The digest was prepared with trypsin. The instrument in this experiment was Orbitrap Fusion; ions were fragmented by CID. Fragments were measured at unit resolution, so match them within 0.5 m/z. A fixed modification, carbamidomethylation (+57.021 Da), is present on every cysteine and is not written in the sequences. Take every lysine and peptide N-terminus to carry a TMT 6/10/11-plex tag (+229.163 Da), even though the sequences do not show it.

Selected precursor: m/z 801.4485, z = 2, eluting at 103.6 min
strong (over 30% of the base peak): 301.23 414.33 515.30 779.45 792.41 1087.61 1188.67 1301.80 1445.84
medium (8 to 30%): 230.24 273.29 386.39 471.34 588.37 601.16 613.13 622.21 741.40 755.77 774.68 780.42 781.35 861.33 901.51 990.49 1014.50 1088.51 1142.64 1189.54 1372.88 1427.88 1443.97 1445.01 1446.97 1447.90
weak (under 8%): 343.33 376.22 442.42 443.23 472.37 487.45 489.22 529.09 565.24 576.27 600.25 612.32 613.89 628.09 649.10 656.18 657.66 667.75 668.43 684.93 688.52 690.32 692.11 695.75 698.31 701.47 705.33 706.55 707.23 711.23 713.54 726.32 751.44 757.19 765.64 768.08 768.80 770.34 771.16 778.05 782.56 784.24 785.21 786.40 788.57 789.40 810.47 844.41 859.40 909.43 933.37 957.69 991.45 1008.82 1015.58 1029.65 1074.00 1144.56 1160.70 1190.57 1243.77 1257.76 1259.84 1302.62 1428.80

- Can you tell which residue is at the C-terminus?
  That is arginine (R).

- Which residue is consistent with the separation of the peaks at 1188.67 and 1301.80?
  A difference of 113.13 is observed; it matches leucine or isoleucine (L/I), residue mass 113.08.

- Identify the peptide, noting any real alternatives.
  * AITPECLQTLAR	high, 99%

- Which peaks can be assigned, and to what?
  1087.61,y_9
1188.67,y_10
515.30,b_3
1301.80,y_11
301.23,b_1
792.41,prec-H2O++
414.33,b_2
1427.88,b_11
861.33,y_7
741.40,b_5
901.51,b_6
1014.50,b_7
386.39,a_2
990.49,y_8
1142.64,b_8
273.29,a_1
588.37,y_5
1088.51,y_9 isotope
1189.54,y_10 isotope
701.47,y_6
487.45,a_3
1015.58,b_7 isotope
1243.77,b_9
1302.62,y_11 isotope
1428.80,b_11 isotope
443.23,y_4-NH3
713.54,a_5
844.41,y_7-NH3
991.45,y_8 isotope
612.32,b_4

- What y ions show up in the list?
  y5, y6, y7, y8, y9, y10 and y11.

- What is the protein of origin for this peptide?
  ADP-ribosylation/crystallin J1 (PAPYR_6986, A0ABQ8UE06), residues 84 to 95.

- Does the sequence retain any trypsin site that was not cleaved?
  No, none.

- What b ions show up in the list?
  b1, b2, b3, b4, b5, b6, b7, b8, b9 and b11.